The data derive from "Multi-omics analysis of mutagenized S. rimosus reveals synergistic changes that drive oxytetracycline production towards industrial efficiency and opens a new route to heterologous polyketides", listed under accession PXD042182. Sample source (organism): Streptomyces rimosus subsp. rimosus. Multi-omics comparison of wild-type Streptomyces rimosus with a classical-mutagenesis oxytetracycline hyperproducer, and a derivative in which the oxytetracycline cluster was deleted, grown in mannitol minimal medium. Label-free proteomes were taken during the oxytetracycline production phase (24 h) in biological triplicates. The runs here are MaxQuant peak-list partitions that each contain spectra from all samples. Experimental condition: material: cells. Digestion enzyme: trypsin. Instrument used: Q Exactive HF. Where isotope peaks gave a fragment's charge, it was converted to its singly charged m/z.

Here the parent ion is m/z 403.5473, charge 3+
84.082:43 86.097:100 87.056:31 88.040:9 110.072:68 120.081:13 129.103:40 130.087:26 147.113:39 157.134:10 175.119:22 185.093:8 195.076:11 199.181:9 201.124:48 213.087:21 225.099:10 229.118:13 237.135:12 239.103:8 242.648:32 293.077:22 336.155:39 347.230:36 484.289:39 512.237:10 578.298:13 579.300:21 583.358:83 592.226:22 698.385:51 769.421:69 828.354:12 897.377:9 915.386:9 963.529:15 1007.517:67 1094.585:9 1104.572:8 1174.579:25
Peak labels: y1 +K 147.113, y3 +SL 347.230, y4 +H 484.289, y4^2+ 242.648, y5 +V 583.358, y6 +D 698.385, y7 +A 769.421, y10 +PDL 1094.585, y1-18 129.103, y1-17 130.087, b2-17 195.076, a1 87.056, int PD-28 185.093, int SL 201.124, int PD 213.087, int HS 225.099, int DL 229.118, int VH 237.135, int PDLAD 512.237, immonium K-17 84.082, immonium L/I 86.097, immonium D 88.040, immonium H 110.072
Top hit: NPDLADVHSLK, probability 99%
Modified residues: none | Theoretical neutral mass: 1207.6197 Da | Error: +0.3 ppm | Backbone bonds with an ion: 7 of 10 | Source protein: 6-phosphogluconate dehydrogenase, decarboxylating (gnd, A0ABY3Z2N1) | Taxon: Streptomyces rimosus | Precursor neutral mass: 1207.620 Da | Order not shown by the fragments: P2-L4, S9-L10